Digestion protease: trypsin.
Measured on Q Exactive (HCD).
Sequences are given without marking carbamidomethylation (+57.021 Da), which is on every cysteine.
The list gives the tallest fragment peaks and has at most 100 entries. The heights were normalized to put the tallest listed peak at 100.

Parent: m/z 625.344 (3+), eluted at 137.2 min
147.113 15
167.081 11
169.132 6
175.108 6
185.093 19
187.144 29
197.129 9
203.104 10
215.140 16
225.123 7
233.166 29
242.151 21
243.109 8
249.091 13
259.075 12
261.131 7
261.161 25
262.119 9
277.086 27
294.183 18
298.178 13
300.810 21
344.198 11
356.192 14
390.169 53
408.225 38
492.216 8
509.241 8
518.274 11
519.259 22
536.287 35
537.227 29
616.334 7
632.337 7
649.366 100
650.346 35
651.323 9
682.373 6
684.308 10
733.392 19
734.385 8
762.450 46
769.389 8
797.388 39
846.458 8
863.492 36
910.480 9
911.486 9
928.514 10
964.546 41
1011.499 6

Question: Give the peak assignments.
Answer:
ion	m/z
y1	147.113
int TT-CO	175.108
int TT-H2O	185.093
int LT-CO	187.144
int LT-H2O	197.129
int TT	203.104
int LT	215.140
int LF-CO	233.166
int LQ	242.151
int QN	243.109
a2	249.091
b2-H2O	259.075
int LF	261.161
int NF	262.119
b2	277.086
y2	294.183
int LQN	356.192
b3	390.169
y3	408.225
a4	509.241
y4-H2O	518.274
y4-NH3	519.259
y4	536.287
b4	537.227
y5-NH3	632.337
y5	649.366
b6-CH4SO	733.392
y6	762.450
b6	797.388
y7-NH3	846.458
y7	863.492
b7	910.480
b7 isotope	911.486
y8	964.546

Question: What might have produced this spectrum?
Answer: M(ox)ELFLFLTTILQNFK
Chance of being right: 0.99

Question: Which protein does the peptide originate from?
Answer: Cytochrome P450 2C6 (Cyp2c6, P05178), residues 443 to 457; number of other genes with the same peptide: 8.

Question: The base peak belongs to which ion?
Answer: m/z 649.366 = y5; the last 5 residues (LQNFK), charge 1+.

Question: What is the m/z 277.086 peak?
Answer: The ion b2 accounts for m/z 277.086: the first 2 residues (ME), charge 1+.